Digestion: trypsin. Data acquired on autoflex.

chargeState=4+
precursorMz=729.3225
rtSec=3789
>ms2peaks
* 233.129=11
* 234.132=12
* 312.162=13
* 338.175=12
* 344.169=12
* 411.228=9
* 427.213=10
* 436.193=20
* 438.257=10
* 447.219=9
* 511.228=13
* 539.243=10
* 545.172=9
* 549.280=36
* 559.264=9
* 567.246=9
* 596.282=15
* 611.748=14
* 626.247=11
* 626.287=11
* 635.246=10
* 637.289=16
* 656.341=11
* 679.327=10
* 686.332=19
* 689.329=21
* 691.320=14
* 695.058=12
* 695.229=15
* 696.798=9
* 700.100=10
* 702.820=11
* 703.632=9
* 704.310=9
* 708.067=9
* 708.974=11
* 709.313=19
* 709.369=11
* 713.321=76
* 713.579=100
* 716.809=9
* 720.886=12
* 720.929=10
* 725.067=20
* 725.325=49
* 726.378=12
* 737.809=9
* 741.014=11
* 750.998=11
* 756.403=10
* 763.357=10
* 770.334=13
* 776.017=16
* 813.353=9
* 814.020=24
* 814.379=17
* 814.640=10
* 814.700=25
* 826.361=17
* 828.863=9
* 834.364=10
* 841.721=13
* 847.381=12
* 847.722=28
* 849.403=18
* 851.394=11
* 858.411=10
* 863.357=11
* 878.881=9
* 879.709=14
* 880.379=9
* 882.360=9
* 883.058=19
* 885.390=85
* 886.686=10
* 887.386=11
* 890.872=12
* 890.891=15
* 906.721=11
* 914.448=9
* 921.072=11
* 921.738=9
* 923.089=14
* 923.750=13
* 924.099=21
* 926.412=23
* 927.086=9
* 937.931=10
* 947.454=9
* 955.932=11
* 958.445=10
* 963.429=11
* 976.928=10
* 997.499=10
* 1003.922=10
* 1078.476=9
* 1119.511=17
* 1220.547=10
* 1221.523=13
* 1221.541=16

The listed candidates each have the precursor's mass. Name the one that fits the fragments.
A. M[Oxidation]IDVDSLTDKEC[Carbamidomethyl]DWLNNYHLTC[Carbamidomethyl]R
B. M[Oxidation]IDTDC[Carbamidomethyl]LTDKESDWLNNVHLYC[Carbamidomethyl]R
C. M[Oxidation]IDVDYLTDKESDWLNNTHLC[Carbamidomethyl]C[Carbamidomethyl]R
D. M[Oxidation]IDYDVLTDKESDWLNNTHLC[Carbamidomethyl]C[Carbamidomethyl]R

M[Oxidation]IDVDSLTDKEC[Carbamidomethyl]DWLNNYHLTC[Carbamidomethyl]R, candidate A. Compare the matched b and y ions: 14 for A, 3 for B, 4 for C and 2 for D.

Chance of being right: 99%
Interpreted peaks: 233.129 [a_2], 436.193 [y_3], 539.243 [y_8²⁺], 549.280 [y_4], 559.264 [b_10-NH3²⁺], 686.332 [y_5], 708.974 [y_16³⁺], 709.313 [y_16³⁺+i], 713.321 [p-CH4SO⁴⁺], 725.067 [p-NH3⁴⁺], 814.020 [y_19³⁺], 826.361 [y_12²⁺], 849.403 [y_6], 882.360 [y_13-NH3²⁺], 885.390 [y_21³⁺], 890.872 [y_13²⁺], 923.089 [y_22³⁺], 963.429 [y_7], 1003.922 [y_15-NH3²⁺], 1119.511 [y_17²⁺], 1220.547 [y_19²⁺]